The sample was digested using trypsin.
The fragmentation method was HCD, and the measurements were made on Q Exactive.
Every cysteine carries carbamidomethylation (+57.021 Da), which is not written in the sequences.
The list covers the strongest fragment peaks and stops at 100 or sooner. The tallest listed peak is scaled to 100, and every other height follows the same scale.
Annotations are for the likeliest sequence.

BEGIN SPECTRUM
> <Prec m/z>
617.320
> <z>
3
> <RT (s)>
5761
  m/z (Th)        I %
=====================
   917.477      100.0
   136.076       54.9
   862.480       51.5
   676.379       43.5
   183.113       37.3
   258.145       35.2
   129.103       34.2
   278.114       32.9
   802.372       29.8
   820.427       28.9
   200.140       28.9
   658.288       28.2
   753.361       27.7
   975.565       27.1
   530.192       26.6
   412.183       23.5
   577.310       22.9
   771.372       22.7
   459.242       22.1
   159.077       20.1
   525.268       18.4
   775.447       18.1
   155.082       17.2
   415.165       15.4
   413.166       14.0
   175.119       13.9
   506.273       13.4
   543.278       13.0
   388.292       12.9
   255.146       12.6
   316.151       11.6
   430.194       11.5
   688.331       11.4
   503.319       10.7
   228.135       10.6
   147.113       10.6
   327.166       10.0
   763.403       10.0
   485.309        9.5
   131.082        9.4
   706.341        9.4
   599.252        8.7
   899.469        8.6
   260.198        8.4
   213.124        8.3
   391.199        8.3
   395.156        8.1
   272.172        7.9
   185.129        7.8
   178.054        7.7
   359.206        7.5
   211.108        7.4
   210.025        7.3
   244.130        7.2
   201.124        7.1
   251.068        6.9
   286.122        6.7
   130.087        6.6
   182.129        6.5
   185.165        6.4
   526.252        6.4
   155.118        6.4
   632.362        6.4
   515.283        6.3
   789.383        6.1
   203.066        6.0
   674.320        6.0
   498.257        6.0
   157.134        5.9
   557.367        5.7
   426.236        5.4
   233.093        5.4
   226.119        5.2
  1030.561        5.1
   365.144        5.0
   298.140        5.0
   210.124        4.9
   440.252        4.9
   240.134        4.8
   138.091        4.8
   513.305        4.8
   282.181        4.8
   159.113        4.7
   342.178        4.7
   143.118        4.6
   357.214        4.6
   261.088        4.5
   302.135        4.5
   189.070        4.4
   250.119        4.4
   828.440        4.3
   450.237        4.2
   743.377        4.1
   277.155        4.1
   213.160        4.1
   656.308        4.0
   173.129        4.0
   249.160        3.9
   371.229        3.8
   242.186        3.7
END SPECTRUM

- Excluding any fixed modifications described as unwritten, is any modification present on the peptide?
  None.

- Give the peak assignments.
  147.11 y1 +K, 260.20 y2 +L, 388.29 y3 +K, 503.32 y4 +D, 632.36 y5 +E, 763.40 y6 +M, 820.43 y7 +G, 917.48 y8 +P, 459.24 y8++, 1030.56 y9 +I, 228.14 b2 +QV, 430.19 b4 +SD, 543.28 b5 +I, 706.34 b6 +Y, 129.10 y1-H2O, 130.09 y1-NH3, 242.19 y2-H2O, 485.31 y4-H2O, 899.47 y8-H2O, 450.24 y8-H2O++, 210.12 b2-H2O, 211.11 b2-NH3, 298.14 b3-NH3, 412.18 b4-H2O, 413.17 b4-NH3, 525.27 b5-H2O, 526.25 b5-NH3, 688.33 b6-H2O, 802.37 b7-H2O, 200.14 a2, 515.28 a5, 286.12 PGM internal, 302.14 VSD internal, 316.15 SDI internal, 357.21 DKL internal, 391.20 IYN internal, 415.17 PGME internal, 530.19 PGMED internal, 658.29 PGMEDK internal, 136.08 immonium Y

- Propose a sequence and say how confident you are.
  - QVSDIYNIPGMEDKLK | 99%